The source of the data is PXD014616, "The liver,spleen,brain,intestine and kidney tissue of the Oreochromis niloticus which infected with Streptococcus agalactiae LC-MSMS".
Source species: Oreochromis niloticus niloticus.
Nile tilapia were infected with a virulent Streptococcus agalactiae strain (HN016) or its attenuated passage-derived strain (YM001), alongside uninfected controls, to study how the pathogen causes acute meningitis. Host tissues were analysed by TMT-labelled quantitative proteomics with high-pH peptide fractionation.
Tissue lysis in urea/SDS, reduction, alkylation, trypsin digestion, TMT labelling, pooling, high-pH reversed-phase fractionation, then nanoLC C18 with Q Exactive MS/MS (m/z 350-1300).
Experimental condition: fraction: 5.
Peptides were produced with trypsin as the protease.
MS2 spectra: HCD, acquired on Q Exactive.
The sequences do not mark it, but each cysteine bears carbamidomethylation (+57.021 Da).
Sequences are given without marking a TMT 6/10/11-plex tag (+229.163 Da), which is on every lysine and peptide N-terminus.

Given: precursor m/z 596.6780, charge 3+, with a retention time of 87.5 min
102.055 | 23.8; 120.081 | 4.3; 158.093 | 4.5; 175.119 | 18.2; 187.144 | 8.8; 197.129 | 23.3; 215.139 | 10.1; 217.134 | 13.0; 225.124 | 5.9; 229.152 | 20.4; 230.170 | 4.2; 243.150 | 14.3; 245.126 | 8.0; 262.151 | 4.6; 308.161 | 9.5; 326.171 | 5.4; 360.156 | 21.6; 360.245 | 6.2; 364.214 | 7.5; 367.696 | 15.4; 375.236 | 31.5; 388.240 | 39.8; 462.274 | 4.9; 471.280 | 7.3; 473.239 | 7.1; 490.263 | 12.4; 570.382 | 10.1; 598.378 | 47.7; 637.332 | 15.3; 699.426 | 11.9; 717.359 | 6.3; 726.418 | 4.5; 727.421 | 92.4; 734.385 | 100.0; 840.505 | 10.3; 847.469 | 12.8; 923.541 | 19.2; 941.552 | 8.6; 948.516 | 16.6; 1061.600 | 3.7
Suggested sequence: GTPLEITLPFDLSR
How sure: 0.99
Not ruled out: none in contention
Intensity explained: 87%; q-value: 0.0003; Protein: Leukotriene A(4) hydrolase (LTA4H, A0A669BD80); Protein positions: 108-121; Precursor neutral mass: 1787.012 Da
Identified fragments: 175.119 is y1 | 262.151 is y2 | 375.236 is y3 | 490.263 is y4 | 637.332 is y5 | 734.385 is y6 | 367.696 is y6++ | 847.469 is y7 | 948.516 is y8 | 1061.600 is y9 | 388.240 is b2 | 598.378 is b4 | 727.421 is b5 | 840.505 is b6 | 941.552 is b7 | 158.093 is y1-NH3 | 245.126 is y2-NH3 | 473.239 is y4-NH3 | 717.359 is y6-NH3 | 923.541 is b7-H2O | 360.245 is a2 | 570.382 is a4 | 699.426 is a5 | 187.144 is internal-IT-CO | 197.129 is internal-IT-H2O | 215.139 is internal-IT | 360.156 is internal-PFD | 102.055 is E immonium | 120.081 is F immonium | 230.170 is cleaved tag